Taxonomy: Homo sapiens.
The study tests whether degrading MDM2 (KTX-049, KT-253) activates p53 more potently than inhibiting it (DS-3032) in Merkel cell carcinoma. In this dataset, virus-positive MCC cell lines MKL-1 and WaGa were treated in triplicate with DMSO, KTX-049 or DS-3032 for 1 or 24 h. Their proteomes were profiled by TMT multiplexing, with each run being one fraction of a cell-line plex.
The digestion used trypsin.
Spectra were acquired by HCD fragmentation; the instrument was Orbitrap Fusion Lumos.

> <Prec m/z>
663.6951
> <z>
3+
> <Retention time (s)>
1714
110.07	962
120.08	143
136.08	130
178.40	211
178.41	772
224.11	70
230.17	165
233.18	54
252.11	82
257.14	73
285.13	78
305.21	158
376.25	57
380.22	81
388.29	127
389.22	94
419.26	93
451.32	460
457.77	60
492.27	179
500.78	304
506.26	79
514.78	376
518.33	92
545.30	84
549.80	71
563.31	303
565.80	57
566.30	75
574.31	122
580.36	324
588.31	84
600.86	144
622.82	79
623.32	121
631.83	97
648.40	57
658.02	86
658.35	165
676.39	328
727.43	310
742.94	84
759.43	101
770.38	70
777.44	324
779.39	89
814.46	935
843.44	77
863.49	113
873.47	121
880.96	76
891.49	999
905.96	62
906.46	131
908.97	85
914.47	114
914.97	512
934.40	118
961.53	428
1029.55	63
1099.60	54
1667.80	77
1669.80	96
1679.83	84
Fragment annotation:
y1 +K[TMTpro]	451.32
y2 +E	580.36
y3 +F	727.43
y4 +S	814.46
y5 +F	961.53
y6^2 +H	549.80
b1 +[TMTpro]-N	419.26
b3 +GS	563.31
b4 +L	676.39
b5 +T	777.44
b6 +N	891.49
b7^2 +H	514.78
b8^2 +F	588.31
b9^2 +S	631.83
b3-H2O	545.30
b5-H2O	759.43
b6-H2O	873.47
b7-NH3^2	506.26
b9-H2O^2	622.82
b9-NH3^2	623.32
a4	648.40
a6	863.49
p-NH3^3	658.02
int(NH-CO)	224.11
int(NH)	252.11
int(HF-CO)	257.14
int(HF)	285.13
immonium H	110.07
immonium F	120.08
cleaved tag	305.21
Peptide matches:
1) [TMTpro]-NGSLTNHFSFEK[TMTpro] (almost certain, 99%)
PTMs: a TMTpro tag on the N-terminus and a TMTpro tag on K12
Elemental formula: C77[13C]14H139N19[15N]4O26
Precursor error: +1.1 ppm
Intensity explained: 62%
Backbone bonds with an ion: 10 of 11
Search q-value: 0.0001
Protein match: Trifunctional purine biosynthetic protein adenosine-3 (GART, P22102)
Position in protein: 794-805
Protein's organism: Homo sapiens
Measured neutral mass: 1988.063 Da